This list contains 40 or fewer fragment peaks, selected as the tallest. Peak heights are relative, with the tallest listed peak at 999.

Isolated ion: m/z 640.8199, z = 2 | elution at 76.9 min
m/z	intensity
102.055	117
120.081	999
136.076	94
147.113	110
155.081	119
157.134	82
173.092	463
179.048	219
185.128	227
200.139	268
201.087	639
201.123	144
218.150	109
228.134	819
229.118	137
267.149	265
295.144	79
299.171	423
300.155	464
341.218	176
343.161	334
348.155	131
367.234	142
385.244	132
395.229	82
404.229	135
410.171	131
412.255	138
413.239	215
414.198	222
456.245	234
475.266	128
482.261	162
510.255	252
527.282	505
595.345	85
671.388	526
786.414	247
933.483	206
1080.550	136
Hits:
1. AEFFDPVAWAK - 99%
Mods: none
Monoisotopic mass: 1279.6237 Da
Precursor error: +1.2 ppm
Cleavages seen: 8 of 10
Matched peaks:
* 147.113 = y1
* 218.150 = y2
* 404.229 = y3
* 475.266 = y4
* 671.388 = y6
* 786.414 = y7
* 933.483 = y8
* 1080.550 = y9
* 201.087 = b2
* 348.155 = b3
* 200.139 = y2-H2O
* 201.123 = y2-NH3
* 173.092 = a2
* 410.171 = internal FFD
* 102.055 = E immonium
* 120.081 = F immonium

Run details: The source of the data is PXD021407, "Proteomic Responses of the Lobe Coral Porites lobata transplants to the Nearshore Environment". The material is from Porites lobata. Coral host S9 fraction in 6 M urea, centrifuged to remove zooxanthellae; reduced, alkylated, trypsin-digested; nanoLC C18 (5-35% acetonitrile, 90 min) on Q Exactive, top-20 DDA, triplicate injections, QC every 5th injection. The sample: material: coral fragment; extract: host S9 post-mitochondrial protein fraction, tryptic digest. Digestion of the proteins employed trypsin. The spectra come from Q Exactive, and fragmentation was by HCD.